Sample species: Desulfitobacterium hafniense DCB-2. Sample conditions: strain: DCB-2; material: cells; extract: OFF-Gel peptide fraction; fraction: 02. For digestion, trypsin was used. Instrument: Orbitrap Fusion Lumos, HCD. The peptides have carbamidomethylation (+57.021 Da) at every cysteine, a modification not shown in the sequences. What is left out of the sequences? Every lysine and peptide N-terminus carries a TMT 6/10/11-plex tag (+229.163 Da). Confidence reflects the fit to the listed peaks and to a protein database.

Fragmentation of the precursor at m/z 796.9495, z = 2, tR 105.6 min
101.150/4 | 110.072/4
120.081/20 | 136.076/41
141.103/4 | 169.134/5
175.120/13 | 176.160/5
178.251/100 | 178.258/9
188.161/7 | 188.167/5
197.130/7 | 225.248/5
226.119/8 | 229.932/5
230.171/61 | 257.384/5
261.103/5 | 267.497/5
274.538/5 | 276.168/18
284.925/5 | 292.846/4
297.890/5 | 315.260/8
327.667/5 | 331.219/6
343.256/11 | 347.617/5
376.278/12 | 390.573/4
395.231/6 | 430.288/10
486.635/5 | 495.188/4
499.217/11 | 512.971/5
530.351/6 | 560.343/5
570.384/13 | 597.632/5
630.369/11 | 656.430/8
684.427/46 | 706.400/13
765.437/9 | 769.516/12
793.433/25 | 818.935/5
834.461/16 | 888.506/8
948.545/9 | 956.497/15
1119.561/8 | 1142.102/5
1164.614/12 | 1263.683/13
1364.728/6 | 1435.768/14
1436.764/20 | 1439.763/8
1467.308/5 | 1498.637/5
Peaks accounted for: 175.120 = y1, 276.168 = y2, 331.219 = b1, 430.288 = b2, 706.400 = b4, 834.461 = b5, 120.081 = imm(F), 230.171 = whole tag
Proposed peptides:
1. TVFEQILGAETR (prob. 90%)
Mods: only the fixed ones
Chemical formula: C68[13C]4H118N17[15N]O22
Mass error: +4.5 ppm
Matched intensity: 21%
Cleavages seen: 6 of 11
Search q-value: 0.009
Protein match: Transcriptional regulator, TetR family (Dhaf_2179, B8FSK2)
Location: 95-106
Taxon: Desulfitobacterium hafniense
Measured neutral mass: 1591.884 Da
Residues whose order the peaks leave open: F3-E4, I6-E10